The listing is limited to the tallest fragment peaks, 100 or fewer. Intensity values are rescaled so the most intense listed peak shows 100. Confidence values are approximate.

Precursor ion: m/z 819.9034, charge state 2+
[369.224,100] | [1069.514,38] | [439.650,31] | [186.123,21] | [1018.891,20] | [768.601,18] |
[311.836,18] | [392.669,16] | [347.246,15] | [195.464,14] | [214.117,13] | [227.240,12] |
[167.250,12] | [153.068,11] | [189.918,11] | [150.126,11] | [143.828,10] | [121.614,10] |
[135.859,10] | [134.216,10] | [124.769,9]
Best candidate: NVEGGLEIIDDDPPR - toss-up
Precursor neutral mass: 1637.792 Da
Peak labels: 369.224 -> y3, 1069.514 -> y9, 186.123 -> a2, 214.117 -> b2

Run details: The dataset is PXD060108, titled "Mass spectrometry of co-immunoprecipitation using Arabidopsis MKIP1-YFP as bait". The analysed material came from Arabidopsis thaliana. Experimental condition: strain: Col-0; extract: anti-YFP co-immunoprecipitate. Digestion protease: trypsin. These spectra were measured on Q Exactive. Fragments with a clear isotope pattern were recalculated as singly charged ions.